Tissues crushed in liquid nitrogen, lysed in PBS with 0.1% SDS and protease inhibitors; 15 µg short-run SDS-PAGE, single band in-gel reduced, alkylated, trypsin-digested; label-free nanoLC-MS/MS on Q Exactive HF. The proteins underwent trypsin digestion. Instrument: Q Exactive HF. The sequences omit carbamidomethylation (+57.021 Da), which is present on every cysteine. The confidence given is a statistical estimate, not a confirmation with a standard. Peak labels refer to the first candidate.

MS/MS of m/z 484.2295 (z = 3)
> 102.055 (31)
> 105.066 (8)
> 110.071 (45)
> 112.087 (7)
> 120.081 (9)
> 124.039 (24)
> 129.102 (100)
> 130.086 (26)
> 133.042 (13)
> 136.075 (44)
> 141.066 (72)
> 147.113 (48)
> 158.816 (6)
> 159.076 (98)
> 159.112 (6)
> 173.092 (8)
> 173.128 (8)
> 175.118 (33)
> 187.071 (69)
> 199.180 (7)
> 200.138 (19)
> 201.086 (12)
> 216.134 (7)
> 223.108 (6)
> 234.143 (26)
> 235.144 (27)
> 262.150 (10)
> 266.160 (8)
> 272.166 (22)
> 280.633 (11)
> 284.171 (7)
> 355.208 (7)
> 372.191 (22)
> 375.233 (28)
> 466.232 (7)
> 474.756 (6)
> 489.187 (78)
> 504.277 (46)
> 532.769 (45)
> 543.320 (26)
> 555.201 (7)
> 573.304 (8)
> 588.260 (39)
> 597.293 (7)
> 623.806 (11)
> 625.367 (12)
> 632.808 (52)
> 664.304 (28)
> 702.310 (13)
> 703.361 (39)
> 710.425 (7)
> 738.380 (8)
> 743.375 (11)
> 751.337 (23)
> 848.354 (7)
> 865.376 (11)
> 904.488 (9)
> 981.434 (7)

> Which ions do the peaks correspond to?
y1+ 147.113; y2+ 284.171; y3+ 355.208; y6+ 710.425; y9++ 532.769; y10++ 597.293; y11++ 632.808; b2+ 187.071; y1-H2O+ 129.102; y1-NH3+ 130.086; y2-H2O+ 266.160; y11-H2O++ 623.806; a2+ 159.076; E immonium 102.055; H immonium 110.071; C(cam) immonium 133.042

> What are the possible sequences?
GEAECGHLIEAHK [99%]
Further peaks fit a co-eluting peptide: RGCDVNSCEISR [z=3] - y1+ 175.118; y2+ 262.150; y3+ 375.233; b4+ 489.187; y4+ 504.277; y5+ 664.304; y6+ 751.337